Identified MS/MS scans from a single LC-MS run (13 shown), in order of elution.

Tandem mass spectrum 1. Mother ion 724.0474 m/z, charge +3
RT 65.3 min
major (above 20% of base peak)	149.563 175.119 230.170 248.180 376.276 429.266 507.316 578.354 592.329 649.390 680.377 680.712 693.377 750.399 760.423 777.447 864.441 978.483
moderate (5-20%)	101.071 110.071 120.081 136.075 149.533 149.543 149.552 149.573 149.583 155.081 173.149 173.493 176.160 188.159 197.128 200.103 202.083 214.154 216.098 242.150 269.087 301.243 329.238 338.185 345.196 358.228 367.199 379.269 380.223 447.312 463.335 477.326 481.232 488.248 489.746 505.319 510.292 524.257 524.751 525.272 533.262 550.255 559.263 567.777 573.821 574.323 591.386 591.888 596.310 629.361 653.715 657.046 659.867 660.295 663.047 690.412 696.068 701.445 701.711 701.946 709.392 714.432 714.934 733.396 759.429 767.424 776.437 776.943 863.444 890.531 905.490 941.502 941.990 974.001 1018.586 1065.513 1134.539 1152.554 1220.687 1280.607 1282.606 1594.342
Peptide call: [TMT6plex]-QAYTGNNSSQIQAAMK[TMT6plex] (almost certain, 99%)
Formula: C86[13C]8H154N24[15N]2O30S
Intensity explained: 46%
Order taken from the database: none
Identified fragments: [(376.276, "y1"), (507.316, "y2"), (578.354, "y3"), (649.390, "y4"), (777.447, "y5"), (890.531, "y6"), (1018.586, "y7"), (358.228, "b1"), (429.266, "b2"), (592.329, "b3"), (693.377, "b4"), (750.399, "b5"), (864.441, "b6"), (978.483, "b7"), (1065.513, "b8"), (1152.554, "b9"), (1280.607, "b10"), (760.423, "y5-17"), (574.323, "b3-18"), (1134.539, "b9-18"), (101.071, "imm. Q"), (136.075, "imm. Y"), (230.170, "cleaved tag")]

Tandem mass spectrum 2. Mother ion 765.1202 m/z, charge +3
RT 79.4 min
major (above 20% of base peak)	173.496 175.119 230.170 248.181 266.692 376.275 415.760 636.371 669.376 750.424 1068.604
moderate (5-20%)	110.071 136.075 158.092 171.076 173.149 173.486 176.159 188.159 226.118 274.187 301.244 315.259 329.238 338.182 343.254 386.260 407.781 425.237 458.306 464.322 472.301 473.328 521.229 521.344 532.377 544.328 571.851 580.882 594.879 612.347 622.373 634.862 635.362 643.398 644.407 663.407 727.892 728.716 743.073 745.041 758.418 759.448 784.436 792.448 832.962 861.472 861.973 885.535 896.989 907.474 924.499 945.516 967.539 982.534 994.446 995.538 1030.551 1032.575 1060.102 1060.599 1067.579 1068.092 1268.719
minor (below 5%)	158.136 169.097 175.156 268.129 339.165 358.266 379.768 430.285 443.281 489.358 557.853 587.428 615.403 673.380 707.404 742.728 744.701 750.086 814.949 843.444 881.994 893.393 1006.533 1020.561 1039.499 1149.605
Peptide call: [TMT6plex]-K[TMT6plex]GVAINFVTEEDK[TMT6plex]R (highly likely, 90%)
Formula: C94[13C]12H176N23[15N]3O29
Intensity explained: 22%
Order taken from the database: G2-A4, T9-D12
Identified fragments: [(175.119, "y1"), (532.377, "y2"), (266.692, "y2^2+"), (1006.533, "y6"), (587.428, "b1"), (407.781, "b4^2+"), (464.322, "b5^2+"), (521.344, "b6^2+"), (594.879, "b7^2+"), (644.407, "b8^2+"), (158.092, "y1-17"), (230.170, "cleaved tag")]

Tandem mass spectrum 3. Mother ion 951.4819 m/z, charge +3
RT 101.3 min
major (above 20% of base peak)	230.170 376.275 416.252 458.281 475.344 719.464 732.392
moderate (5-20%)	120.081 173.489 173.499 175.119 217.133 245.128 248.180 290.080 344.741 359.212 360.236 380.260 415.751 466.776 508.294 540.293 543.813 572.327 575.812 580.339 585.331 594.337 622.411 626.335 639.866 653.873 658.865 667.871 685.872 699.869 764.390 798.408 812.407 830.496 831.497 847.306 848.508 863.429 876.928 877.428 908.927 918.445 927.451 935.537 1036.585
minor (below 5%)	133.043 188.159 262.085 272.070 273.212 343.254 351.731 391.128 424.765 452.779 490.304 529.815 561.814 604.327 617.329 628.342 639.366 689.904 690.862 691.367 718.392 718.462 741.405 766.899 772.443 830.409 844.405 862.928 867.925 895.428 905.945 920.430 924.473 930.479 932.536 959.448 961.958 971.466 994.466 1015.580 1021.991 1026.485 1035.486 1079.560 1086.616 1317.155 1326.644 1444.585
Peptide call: [TMT6plex]-EK[TMT6plex]DTM[Oxidation]ATFEC[Carbamidomethyl]ETSEPFVK[TMT6plex] (almost certain, 99%)
Formula: C116[13C]12H201N24[15N]3O41S2
Intensity explained: 53%
Order taken from the database: K2-D3
Identified fragments: [(376.275, "y1"), (475.344, "y2"), (622.411, "y3"), (719.464, "y4"), (360.236, "y4^2+"), (848.508, "y5"), (935.537, "y6"), (1036.585, "y7"), (359.212, "b1"), (831.497, "b3"), (416.252, "b3^2+"), (932.536, "b4"), (466.776, "b4^2+"), (540.293, "b5^2+"), (575.812, "b6^2+"), (626.335, "b7^2+"), (699.869, "b8^2+"), (764.390, "b9^2+"), (844.405, "b10^2+"), (908.927, "b11^2+"), (959.448, "b12^2+"), (830.496, "y5-18"), (415.751, "y5-18^2+"), (1015.580, "b5-64"), (1086.616, "b6-64"), (617.329, "b7-18^2+"), (690.862, "b8-18^2+"), (217.133, "internal PF-28"), (245.128, "internal PF"), (262.085, "internal EC[Carbamidomethyl]-28"), (272.070, "internal EC[Carbamidomethyl]-18"), (290.080, "internal EC[Carbamidomethyl]"), (391.128, "internal C[Carbamidomethyl]ET"), (120.081, "imm. F"), (133.043, "imm. C(cam)"), (230.170, "cleaved tag"), (691.367, "b8-18^2+ 13C")]

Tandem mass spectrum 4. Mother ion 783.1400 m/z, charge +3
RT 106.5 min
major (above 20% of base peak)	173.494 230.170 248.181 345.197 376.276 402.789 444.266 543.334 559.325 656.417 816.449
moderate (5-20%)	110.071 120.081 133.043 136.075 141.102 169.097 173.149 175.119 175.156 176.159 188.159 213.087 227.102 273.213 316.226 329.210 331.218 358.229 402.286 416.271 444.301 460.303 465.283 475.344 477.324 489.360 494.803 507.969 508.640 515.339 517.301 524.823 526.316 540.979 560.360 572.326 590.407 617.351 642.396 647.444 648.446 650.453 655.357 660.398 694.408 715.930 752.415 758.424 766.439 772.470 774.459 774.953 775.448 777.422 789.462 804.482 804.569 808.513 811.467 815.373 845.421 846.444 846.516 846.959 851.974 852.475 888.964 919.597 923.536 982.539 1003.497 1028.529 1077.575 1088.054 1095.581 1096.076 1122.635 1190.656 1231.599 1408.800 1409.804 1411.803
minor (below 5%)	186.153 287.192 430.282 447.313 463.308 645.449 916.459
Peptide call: [TMT6plex]-RADAK[TMT6plex]PSVFIFPPSK[TMT6plex] (highly likely, 90%)
Formula: C102[13C]12H182N23[15N]3O26
Intensity explained: 21%
Order taken from the database: R1-V8
Identified fragments: [(376.276, "y1"), (463.308, "y2"), (560.360, "y3"), (329.210, "y4^2+"), (804.482, "y5"), (642.396, "b8^2+"), (715.930, "b9^2+"), (772.470, "b10^2+"), (543.334, "y3-17"), (120.081, "imm. F"), (230.170, "cleaved tag")]
Probably co-isolated: [TMT6plex]-TIAQDYGVLK[TMT6plex] [z=2] - b2 444.301, y2 489.360, b3 515.339, y4 645.449, b5 758.424, y5 808.513, y6 923.536, b8 1077.575, y8 1122.635, b9 1190.656

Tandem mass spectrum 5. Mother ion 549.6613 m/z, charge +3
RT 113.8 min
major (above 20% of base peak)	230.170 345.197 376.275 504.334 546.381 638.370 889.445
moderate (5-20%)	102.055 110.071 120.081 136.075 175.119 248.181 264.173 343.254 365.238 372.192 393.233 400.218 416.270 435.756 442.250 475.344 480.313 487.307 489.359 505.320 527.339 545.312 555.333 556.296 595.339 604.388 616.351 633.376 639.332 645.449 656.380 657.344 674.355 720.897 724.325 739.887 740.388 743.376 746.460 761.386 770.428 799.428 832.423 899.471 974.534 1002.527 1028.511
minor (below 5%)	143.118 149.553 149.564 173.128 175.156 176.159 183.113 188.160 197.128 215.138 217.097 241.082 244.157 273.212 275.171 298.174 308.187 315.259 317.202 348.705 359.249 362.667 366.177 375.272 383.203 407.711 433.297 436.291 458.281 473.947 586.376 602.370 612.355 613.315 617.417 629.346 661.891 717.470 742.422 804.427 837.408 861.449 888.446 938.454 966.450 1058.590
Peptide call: [TMT6plex]-SVEESAGLVGLK[TMT6plex] (almost certain, 99%)
Formula: C67[13C]8H129N15[15N]2O23
Intensity explained: 45%
Order taken from the database: none
Identified fragments: [(376.275, "y1"), (489.359, "y2"), (546.381, "y3"), (645.449, "y4"), (317.202, "b1"), (416.270, "b2"), (545.312, "b3"), (674.355, "b4"), (761.386, "b5"), (832.423, "b6"), (889.445, "b7"), (1002.527, "b8"), (359.249, "y1-17"), (743.376, "b5-18"), (804.427, "a6"), (861.449, "a7"), (974.534, "a8"), (102.055, "imm. E"), (230.170, "cleaved tag")]
Probably co-isolated: [TMT6plex]-YYTLEEIQK[TMT6plex] [z=3] - y2 504.334, b2 556.296, y3 617.417, b3 657.344, y4 746.460, b4 770.428, b5 899.471, b6 1028.511

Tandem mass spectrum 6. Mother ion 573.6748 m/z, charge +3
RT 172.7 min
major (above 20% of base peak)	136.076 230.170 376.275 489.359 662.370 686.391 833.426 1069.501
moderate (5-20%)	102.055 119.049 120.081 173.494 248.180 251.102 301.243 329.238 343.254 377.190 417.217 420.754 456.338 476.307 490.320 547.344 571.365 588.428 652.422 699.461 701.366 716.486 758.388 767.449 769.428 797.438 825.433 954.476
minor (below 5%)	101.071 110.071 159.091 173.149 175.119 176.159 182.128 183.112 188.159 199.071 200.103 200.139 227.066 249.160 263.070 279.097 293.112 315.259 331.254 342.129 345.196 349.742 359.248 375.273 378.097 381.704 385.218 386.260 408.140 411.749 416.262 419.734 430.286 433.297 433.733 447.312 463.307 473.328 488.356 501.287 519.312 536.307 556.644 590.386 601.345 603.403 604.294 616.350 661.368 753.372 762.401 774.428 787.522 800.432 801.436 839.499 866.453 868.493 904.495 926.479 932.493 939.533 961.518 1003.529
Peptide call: [TMT6plex]-LIDDM[Oxidation]VAQVLK[TMT6plex] (almost certain, 99%)
Formula: C71[13C]8H137N15[15N]2O22S
Intensity explained: 42%
Order taken from the database: none
Identified fragments: [(376.275, "y1"), (489.359, "y2"), (588.428, "y3"), (716.486, "y4"), (787.522, "y5"), (343.254, "b1"), (456.338, "b2"), (571.365, "b3"), (686.391, "b4"), (833.426, "b5"), (932.493, "b6"), (1003.529, "b7"), (359.248, "y1-17"), (699.461, "y4-17"), (769.428, "b5-64"), (868.493, "b6-64"), (939.533, "b7-64"), (315.259, "a1"), (904.495, "a6"), (378.097, "internal DDM[Oxidation]"), (101.071, "imm. Q"), (230.170, "cleaved tag")]
Probably co-isolated: [TMT6plex]-VFADYEDYIK[TMT6plex] [z=3] - b2 476.307, b3 547.344, y3 652.422, b4 662.370, y4 767.449, b5 825.433, b6 954.476, b7 1069.501

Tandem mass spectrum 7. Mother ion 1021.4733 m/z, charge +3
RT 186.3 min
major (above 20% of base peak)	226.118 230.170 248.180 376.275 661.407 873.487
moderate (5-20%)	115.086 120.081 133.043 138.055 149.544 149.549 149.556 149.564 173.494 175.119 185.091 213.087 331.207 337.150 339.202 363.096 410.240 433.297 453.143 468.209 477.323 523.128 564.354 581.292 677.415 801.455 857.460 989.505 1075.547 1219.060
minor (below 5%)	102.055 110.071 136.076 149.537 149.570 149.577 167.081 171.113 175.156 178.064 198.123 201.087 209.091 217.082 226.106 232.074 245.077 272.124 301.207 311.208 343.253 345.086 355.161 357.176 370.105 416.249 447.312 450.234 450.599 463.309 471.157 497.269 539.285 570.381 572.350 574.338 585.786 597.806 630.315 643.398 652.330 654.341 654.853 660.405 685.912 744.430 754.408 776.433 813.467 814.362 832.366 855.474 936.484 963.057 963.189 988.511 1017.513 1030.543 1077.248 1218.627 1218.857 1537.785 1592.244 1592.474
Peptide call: [Acetyl]-AEPQLASSGLTDEAALAC[Carbamidomethyl]C[Carbamidomethyl]SDPDPSTK[TMT6plex] (highly likely, 90%)
Formula: C123[13C]4H205N32[15N]O50S2
Intensity explained: 47%
Protein's organism: Sus scrofa
Order taken from the database: A1-Q4, S7-C19
Identified fragments: [(376.275, "y1"), (477.323, "y2"), (564.354, "y3"), (661.407, "y4"), (331.207, "y4^2+"), (776.433, "y5"), (873.487, "y6"), (988.511, "y7"), (1075.547, "y8"), (468.209, "b4"), (581.292, "b5"), (652.330, "b6"), (643.398, "y4-18"), (855.474, "y6-18"), (272.124, "internal EAA"), (337.150, "internal EPQ-18"), (339.202, "internal PQL"), (345.086, "internal C[Carbamidomethyl]SD-18"), (355.161, "internal EPQ"), (363.096, "internal C[Carbamidomethyl]SD"), (410.240, "internal PQLA"), (497.269, "internal PQLAS"), (523.128, "internal C[Carbamidomethyl]C[Carbamidomethyl]SD"), (102.055, "imm. E"), (133.043, "imm. C(cam)"), (230.170, "cleaved tag")]

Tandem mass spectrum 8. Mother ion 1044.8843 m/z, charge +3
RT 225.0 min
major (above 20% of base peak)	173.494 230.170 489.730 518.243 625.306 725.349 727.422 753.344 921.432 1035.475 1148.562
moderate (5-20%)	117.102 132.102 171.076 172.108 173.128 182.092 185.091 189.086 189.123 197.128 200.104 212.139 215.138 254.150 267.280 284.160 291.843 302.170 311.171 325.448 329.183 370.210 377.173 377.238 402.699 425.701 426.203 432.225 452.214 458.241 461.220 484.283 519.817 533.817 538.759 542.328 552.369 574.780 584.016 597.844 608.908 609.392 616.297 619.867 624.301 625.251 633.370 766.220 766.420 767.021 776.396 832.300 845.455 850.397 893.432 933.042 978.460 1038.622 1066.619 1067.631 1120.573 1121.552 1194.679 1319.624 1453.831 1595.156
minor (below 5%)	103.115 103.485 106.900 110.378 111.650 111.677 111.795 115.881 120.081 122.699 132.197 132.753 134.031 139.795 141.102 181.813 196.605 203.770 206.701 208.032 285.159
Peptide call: [TMT6plex]-FSC[Carbamidomethyl]EPAGGLTSLTEPPK[TMT6plex]GPGFGVQAGL (highly likely, 90%)
Formula: C135[13C]8H224N32[15N]2O42S
Intensity explained: 43%
Protein's organism: Sus scrofa
Order taken from the database: S2-C3, T10-E14, P15-G18, P19-A25
Identified fragments: [(132.102, "y1"), (189.123, "y2"), (845.455, "y9"), (1453.831, "y13"), (727.422, "y13^2+"), (377.238, "b1"), (624.301, "b3"), (753.344, "b4"), (850.397, "b5"), (921.432, "b6"), (978.460, "b7"), (1035.475, "b8"), (1148.562, "b9"), (370.210, "y4-18"), (725.349, "a4"), (284.160, "internal LTS-18"), (302.170, "internal LTS"), (329.183, "internal GGLT"), (432.225, "internal FGVQ"), (458.241, "internal PGFGV"), (552.369, "internal PPK[TMT6plex]"), (609.392, "internal PPK[TMT6plex]G"), (120.081, "imm. F"), (230.170, "cleaved tag")]

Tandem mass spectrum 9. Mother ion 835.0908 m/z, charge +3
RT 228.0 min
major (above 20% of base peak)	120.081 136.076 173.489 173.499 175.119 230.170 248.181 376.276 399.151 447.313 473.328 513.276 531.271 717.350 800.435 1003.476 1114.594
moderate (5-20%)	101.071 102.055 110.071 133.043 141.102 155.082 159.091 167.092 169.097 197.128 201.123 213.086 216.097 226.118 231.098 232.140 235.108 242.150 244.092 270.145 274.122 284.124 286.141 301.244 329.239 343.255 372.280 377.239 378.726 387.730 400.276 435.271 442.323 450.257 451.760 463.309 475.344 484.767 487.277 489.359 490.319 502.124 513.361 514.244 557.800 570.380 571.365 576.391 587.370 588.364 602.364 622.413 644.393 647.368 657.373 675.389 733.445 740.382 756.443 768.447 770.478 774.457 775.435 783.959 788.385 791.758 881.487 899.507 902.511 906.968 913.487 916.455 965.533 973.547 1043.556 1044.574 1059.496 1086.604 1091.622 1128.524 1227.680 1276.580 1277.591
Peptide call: [TMT6plex]-VLEGGDVSGALC[Carbamidomethyl]LSQAWPGMAR (almost certain, 99%)
Formula: C105[13C]4H176N29[15N]O33S2
Intensity explained: 32%
Order taken from the database: G4-D6, S8-G9, C12-L13, S14-Q15, P18-A21
Identified fragments: [(175.119, "y1"), (531.271, "y5"), (717.350, "y6"), (788.385, "y7"), (1003.476, "y9"), (329.239, "b1"), (442.323, "b2"), (571.365, "b3"), (800.435, "b6"), (899.507, "b7"), (1043.556, "b9"), (1114.594, "b10"), (1227.680, "b11"), (514.244, "y5-17"), (881.487, "b7-18"), (301.244, "a1"), (1086.604, "a10"), (216.097, "internal SGA"), (242.150, "internal GAL"), (244.092, "internal EGG"), (101.071, "imm. Q"), (102.055, "imm. E"), (133.043, "imm. C(cam)"), (159.091, "imm. W"), (230.170, "cleaved tag")]

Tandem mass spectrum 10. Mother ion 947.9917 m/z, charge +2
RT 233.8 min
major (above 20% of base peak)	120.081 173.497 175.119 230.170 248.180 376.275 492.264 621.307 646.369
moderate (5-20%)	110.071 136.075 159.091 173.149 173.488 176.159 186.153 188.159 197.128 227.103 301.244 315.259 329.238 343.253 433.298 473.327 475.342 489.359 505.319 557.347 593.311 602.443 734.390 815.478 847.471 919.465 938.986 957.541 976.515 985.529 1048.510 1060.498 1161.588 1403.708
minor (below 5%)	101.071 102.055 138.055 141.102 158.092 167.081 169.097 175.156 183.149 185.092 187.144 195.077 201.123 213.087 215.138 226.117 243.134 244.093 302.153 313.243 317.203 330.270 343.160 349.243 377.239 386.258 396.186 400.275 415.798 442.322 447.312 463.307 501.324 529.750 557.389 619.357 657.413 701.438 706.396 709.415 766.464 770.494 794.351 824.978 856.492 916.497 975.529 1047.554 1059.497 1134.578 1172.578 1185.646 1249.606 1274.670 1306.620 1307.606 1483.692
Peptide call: [TMT6plex]-FDEILEASDGIMVAR (almost certain, 99%)
Formula: C80[13C]4H136N19[15N]O27S
Intensity explained: 42%
Protein's organism: Sus scrofa
Order taken from the database: I11-A14
Identified fragments: [(175.119, "y1"), (646.369, "y6"), (919.465, "y9"), (1048.510, "y10"), (1161.588, "y11"), (1274.670, "y12"), (1403.708, "y13"), (377.239, "b1"), (492.264, "b2"), (621.307, "b3"), (734.390, "b4"), (847.471, "b5"), (976.515, "b6"), (1047.554, "b7"), (1134.578, "b8"), (1249.606, "b9"), (1306.620, "b10"), (158.092, "y1-17"), (349.243, "a1"), (593.311, "a3"), (706.396, "a4"), (938.986, "precursor-18^2+"), (302.153, "internal GIM"), (102.055, "imm. E"), (120.081, "imm. F"), (230.170, "cleaved tag")]

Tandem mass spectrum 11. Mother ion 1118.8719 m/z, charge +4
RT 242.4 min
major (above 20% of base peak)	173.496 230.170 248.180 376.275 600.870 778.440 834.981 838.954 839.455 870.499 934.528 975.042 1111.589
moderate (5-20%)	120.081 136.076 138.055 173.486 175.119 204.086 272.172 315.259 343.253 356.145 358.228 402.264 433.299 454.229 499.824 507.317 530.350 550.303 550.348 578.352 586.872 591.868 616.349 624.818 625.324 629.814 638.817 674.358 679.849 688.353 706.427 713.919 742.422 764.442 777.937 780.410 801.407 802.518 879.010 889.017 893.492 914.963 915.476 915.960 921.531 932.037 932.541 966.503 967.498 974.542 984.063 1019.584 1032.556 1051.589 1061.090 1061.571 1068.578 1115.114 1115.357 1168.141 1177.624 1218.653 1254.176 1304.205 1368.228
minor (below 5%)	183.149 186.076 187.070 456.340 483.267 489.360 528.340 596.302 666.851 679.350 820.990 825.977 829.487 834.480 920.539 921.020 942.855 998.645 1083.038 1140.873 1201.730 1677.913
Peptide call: [TMT6plex]-QSK[TMT6plex]PVTTPEEIAQVATISANGDK[TMT6plex]EIGNIISDAMK[TMT6plex] (almost certain, 99%)
Formula: C183[13C]16H335N45[15N]4O63S
Intensity explained: 38%
Order taken from the database: S2-K3, P4-V5, P8-E9, T16-N20, G21-D22, K23-I28, S30-D31
Identified fragments: [(376.275, "y1"), (507.317, "y2"), (578.352, "y3"), (780.410, "y5"), (893.492, "y6"), (889.017, "y12^2+"), (975.042, "y14^2+"), (358.228, "b1"), (802.518, "b3"), (998.645, "b5"), (499.824, "b5^2+"), (550.348, "b6^2+"), (600.870, "b7^2+"), (713.919, "b9^2+"), (778.440, "b10^2+"), (834.981, "b11^2+"), (870.499, "b12^2+"), (934.528, "b13^2+"), (984.063, "b14^2+"), (1019.584, "b15^2+"), (591.868, "b7-18^2+"), (825.977, "b11-18^2+"), (1061.090, "b16-18^2+"), (356.145, "internal PEE"), (230.170, "cleaved tag")]

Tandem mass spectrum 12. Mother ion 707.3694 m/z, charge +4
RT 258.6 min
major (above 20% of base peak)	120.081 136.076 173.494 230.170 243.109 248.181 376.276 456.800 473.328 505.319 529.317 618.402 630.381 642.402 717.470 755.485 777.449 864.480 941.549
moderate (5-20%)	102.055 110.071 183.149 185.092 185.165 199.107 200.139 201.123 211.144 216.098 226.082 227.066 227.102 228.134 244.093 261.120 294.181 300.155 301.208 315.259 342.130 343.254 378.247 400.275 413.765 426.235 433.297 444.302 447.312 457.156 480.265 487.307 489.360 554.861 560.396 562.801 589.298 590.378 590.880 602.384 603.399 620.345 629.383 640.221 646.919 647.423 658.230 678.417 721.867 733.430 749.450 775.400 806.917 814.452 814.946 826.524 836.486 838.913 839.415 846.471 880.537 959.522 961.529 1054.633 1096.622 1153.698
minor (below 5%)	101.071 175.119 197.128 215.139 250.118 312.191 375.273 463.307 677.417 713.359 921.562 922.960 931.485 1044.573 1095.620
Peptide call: [TMT6plex]-LTWFSPEDDGGSPITNYVIEK[TMT6plex] (almost certain, 99%)
Formula: C124[13C]8H198N26[15N]2O40
Intensity explained: 43%
Order taken from the database: E7-I14, T15-N16
Identified fragments: [(376.276, "y1"), (505.319, "y2"), (618.402, "y3"), (717.470, "y4"), (880.537, "y5"), (1095.620, "y7"), (343.254, "b1"), (444.302, "b2"), (630.381, "b3"), (777.449, "b4"), (864.480, "b5"), (961.529, "b6"), (487.307, "y2-18"), (846.471, "b5-18"), (315.259, "a1"), (602.384, "a3"), (749.450, "a4"), (836.486, "a5"), (294.181, "internal PIT-18"), (312.191, "internal PIT"), (342.130, "internal PED"), (426.235, "internal PITN"), (457.156, "internal PEDD"), (589.298, "internal PITNY"), (102.055, "imm. E"), (120.081, "imm. F"), (136.076, "imm. Y"), (230.170, "cleaved tag"), (1096.622, "y7 13C")]
Probably co-isolated: [TMT6plex]-SLTDELALVDVLEDK[TMT6plex] [z=3] - y3 620.345, y4 733.430, b5 775.400, b7 959.522

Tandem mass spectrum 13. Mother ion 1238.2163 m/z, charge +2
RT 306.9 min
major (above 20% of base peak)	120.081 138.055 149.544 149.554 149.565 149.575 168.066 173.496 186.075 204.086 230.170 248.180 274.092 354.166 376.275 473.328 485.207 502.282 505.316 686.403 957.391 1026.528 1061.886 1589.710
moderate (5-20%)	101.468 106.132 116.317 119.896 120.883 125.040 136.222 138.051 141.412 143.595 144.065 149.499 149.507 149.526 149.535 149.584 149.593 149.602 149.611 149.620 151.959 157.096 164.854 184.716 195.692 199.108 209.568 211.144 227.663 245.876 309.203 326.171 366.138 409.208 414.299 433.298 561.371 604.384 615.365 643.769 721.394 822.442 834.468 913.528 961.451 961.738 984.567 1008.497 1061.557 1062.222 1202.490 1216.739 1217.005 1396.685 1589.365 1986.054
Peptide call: [TMT6plex]-SGQLAVQALEQFATVVEVK[TMT6plex] (highly likely, 90%)
Formula: C106[13C]8H189N25[15N]2O33
Intensity explained: 18%
Protein's organism: Sus scrofa
Order taken from the database: S1-Q3, V6-Q7, L9-V16, E17-V18
Identified fragments: [(376.275, "y1"), (604.384, "y3"), (502.282, "b3"), (615.365, "b4"), (686.403, "b5"), (913.528, "b7"), (984.567, "b8"), (120.081, "imm. F"), (230.170, "cleaved tag")]

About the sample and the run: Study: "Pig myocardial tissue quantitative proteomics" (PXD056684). Species of origin: Sus scrofa domesticus. The study asks how low cumulative doses of doxorubicin affect the myocardium of pigs with pre-existing left ventricular pressure overload from aortic banding. Sixteen pigs were split into control, doxorubicin, banding and banding plus doxorubicin groups, and the heart tissue was analysed by TMT10plex quantitative proteomics, with groups mixed within each multiplex run. Peptides were generated by digestion with trypsin. Recorded with HCD fragmentation (instrument: Orbitrap Fusion).